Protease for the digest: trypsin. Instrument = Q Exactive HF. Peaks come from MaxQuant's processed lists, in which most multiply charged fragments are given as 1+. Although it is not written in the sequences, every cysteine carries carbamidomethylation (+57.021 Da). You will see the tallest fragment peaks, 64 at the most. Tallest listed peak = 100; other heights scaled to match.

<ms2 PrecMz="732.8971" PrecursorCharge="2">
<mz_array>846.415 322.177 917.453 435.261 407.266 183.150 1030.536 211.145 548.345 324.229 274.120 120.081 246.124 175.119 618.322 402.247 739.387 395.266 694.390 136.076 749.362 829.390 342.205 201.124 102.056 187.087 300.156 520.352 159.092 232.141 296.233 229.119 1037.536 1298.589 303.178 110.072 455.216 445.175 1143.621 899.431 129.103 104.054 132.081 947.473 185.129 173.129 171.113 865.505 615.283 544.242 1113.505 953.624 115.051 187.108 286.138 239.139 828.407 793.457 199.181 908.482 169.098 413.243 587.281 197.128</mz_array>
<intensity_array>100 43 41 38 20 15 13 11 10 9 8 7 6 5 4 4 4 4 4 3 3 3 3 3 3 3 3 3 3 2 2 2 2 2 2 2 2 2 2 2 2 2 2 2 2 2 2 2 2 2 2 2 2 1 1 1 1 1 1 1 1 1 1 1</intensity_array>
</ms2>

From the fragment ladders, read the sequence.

The precursor has m/z 732.8971 and charge 2+, which gives a neutral mass of 1463.780 Da.

The y series is read from the C-terminus and starts from water plus a proton (19.018):
y1 175.119: +156.101 = R
y2 232.141: +57.022 = G
y3 303.178: +71.037 = A
y4 402.247: +99.069 = V
y6 618.322: +216.075 = perhaps D + T, or E + S (order unknown)
y7 749.362: +131.040 = M
y8 846.415: +97.053 = P
y9 917.453: +71.038 = A
y10 1030.536: +113.083 = L/I
y11 1143.621: +113.085 = L/I
Going from the last y ion to the whole peptide (MH+): 321.17 = an unassigned stretch

The b series is read from the N-terminus and starts from a proton (1.007):
b(n) 322.177: +321.170 = an unassigned stretch
b(n) 435.261: +113.084 = L/I
b(n) 548.345: +113.084 = L/I

Combined: (321.170 Da)LLAPM(216.075 Da)VAGR. These steps give only the mass of each gap. L is written for L/I.

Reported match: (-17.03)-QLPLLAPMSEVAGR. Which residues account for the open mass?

321.170 = (-17.03)-QLP (calculated 321.169)
216.075 = SE (calculated 216.075)
The peptide's calculated mass is 1463.781 Da.

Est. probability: 99%
Fragment annotation: 846.415 is y8; 322.177 is b3; 917.453 is y9; 435.261 is b4; 407.266 is a4; 183.150 is internal LP-CO; 1030.536 is y10; 211.145 is internal LP; 548.345 is b5; 324.229 is internal LPL; 175.119 is y1; 618.322 is y6; 402.247 is y4; 395.266 is internal PLLA; 749.362 is y7; 829.390 is y8-NH3; 201.124 is internal EV-CO; 102.056 is imm E; 300.156 is internal EVA; 520.352 is a5; 232.141 is y2; 229.119 is internal EV; 303.178 is y3; 445.175 is internal PMSE; 1143.621 is y11; 104.054 is imm M; 185.129 is internal LA; 171.113 is internal VA; 615.283 is internal PMSEVA; 544.242 is internal PMSEV; 828.407 is y8-H2O; 169.098 is internal AP; 197.128 is a2